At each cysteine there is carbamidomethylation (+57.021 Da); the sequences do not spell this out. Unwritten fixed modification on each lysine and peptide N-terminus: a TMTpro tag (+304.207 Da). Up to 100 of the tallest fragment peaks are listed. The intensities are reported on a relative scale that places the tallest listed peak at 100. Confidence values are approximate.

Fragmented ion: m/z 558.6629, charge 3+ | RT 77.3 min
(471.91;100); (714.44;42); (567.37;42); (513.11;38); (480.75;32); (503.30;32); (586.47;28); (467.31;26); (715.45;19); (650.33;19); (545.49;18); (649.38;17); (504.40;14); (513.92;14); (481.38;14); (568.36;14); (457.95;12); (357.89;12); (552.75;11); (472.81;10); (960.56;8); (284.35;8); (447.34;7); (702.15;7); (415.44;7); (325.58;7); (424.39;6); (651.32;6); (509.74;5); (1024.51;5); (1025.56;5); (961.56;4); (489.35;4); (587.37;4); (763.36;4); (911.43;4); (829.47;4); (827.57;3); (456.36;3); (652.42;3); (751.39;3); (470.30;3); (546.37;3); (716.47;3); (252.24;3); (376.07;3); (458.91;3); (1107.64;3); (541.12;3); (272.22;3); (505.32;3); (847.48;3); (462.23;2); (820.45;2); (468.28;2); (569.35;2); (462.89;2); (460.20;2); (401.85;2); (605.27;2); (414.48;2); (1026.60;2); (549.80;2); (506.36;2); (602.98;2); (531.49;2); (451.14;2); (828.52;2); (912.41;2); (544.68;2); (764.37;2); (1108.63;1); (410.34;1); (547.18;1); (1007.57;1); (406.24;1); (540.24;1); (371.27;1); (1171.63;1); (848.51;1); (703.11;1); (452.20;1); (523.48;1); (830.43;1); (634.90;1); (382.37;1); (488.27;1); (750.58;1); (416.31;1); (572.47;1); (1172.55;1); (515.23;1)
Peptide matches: {"ALCPTIFPVVPR": 0.99}
Calculated mass: 1672.9659 Da | Precursor mass error: +0.6 ppm | Matched intensity: 58% | Bond coverage: 8 of 11 | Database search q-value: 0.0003 | From protein: Long-chain-fatty-acid--CoA ligase 6 (ACSL6, Q9UKU0)
Fragment annotation: y2 272.22; y6++ 357.89; y7++ 414.48; y4 470.30; b6-H2O++ 471.91; b6++ 480.75; b2 489.35; y9++ 513.11; b7-H2O++ 545.49; prec-H2O+++ 552.75; y5 567.37; y5 M+1 568.36; b3 649.38; y11++ 650.33; b10++ 702.15; y6 714.44; y6 M+1 715.45; y7 827.57; y7 M+1 828.52; b5-H2O 829.47; b5-H2O M+1 830.43; b5 847.48; b5 M+1 848.51; b6 960.56; b6 M+1 961.56; b7 1107.64; b7 M+1 1108.63

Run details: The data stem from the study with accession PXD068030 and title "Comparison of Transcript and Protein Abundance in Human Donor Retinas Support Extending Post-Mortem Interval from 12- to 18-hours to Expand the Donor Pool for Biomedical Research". organism=Homo sapiens. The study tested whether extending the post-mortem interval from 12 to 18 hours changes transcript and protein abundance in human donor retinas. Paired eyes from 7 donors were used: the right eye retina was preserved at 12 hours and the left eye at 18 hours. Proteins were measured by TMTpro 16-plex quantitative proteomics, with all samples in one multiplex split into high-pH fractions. Recorded for this sample: material: retina (macular punch inferior to fovea); mixed in multiplex: post-mortem interval 12 h and 18 h, 7 donors; fraction: high pH fraction 32% acetonitrile. Peptides were generated by digestion with trypsin. Setup: Orbitrap Eclipse, CID. Fragment tolerance: 0.5 m/z.